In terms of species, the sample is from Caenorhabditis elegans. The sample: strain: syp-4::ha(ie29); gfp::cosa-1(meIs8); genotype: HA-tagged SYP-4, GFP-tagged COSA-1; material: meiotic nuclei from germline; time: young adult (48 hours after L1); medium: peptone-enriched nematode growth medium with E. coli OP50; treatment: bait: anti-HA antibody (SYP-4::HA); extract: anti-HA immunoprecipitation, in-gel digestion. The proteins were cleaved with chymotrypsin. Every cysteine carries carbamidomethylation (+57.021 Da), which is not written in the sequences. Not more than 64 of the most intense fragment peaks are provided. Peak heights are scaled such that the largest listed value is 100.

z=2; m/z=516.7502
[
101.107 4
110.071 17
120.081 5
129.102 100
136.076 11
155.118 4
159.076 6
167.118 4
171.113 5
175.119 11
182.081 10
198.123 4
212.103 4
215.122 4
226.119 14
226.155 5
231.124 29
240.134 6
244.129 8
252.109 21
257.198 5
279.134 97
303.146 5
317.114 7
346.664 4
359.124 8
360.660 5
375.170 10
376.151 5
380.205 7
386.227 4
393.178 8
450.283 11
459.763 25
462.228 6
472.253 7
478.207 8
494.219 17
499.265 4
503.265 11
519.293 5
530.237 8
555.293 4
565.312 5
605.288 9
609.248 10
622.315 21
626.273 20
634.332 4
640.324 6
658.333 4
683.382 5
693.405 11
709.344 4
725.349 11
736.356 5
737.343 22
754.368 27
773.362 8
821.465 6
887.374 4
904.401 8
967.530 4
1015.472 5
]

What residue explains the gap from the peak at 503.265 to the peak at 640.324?
The interval measures 137.059 and matches histidine (H), residue mass 137.059.

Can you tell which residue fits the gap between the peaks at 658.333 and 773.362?
That is a gap of 115.029, so it matches aspartate (D) (residue mass 115.027).

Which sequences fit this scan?
KMDKHNPY
Match confidence: high

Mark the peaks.
y2: 279.134
b6: 754.368
b6-NH3: 737.343
b5-H2O: 622.315
immonium H: 110.071
immonium Y: 136.076
b4: 503.265
y1: 182.081
b3: 375.170
y7: 904.401
y6: 773.362
y3: 393.178
y4: 530.237
internal KHN: 380.205
b5: 640.324
y3-NH3: 376.151
b6-H2O: 736.356
y5: 658.333
y7-NH3: 887.374
a1: 101.107

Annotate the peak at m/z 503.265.
m/z 503.265 is labelled b4, which refers to the first 4 residues (KMDK), charge 1+.

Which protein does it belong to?
Ribosome production factor 2 homolog (Y54E10A.10, Q9N3F0), residues 59 to 66.

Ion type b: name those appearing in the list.
b3, b4, b5 and b6.

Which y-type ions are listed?
y1, y2, y3, y4, y5, y6 and y7.